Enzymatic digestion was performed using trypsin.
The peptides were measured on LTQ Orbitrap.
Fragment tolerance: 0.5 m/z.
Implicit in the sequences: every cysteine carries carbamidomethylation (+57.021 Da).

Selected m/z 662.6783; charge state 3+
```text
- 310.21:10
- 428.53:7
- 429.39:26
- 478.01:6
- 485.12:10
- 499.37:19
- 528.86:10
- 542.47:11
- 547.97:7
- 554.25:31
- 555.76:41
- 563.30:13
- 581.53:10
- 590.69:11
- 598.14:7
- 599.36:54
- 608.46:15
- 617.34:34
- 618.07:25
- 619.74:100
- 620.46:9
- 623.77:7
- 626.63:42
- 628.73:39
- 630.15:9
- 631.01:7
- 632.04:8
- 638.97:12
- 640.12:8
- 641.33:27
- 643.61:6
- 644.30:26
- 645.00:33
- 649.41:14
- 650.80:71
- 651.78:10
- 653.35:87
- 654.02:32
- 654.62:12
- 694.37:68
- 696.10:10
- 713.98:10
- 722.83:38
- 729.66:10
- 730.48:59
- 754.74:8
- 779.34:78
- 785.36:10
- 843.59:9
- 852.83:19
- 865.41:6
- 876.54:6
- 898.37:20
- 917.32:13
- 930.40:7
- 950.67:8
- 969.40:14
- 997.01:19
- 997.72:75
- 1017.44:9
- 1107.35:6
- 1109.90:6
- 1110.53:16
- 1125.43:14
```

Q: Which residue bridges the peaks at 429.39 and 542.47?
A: The step is 113.08; leucine or isoleucine (L/I) has residue mass 113.08 and matches it.

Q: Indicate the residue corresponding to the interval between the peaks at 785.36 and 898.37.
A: Observed 113.01, residue mass 113.08, matched to leucine or isoleucine (L/I).

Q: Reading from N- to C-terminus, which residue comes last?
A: K (lysine).

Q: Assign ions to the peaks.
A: 429.39 is y3; 542.47 is y4; 599.36 is y5; 730.48 is y6; 843.59 is y7; 930.40 is y8; 1017.44 is y9; 785.36 is b8; 898.37 is b9; 969.40 is b10; 528.86 is b11²⁺; 628.73 is b13²⁺; 694.37 is b14²⁺; 722.83 is b15²⁺; 779.34 is b16²⁺; 852.83 is b17²⁺; 563.30 is b12-H2O²⁺

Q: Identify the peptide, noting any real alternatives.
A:
#1 VPSTEAEALASSLMGLFEK(+6)	firm, 99%

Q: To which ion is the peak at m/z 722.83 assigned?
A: m/z 722.83 is identified as b15²⁺, representing the first 15 residues (VPSTEAEALASSLMG), charge 2+.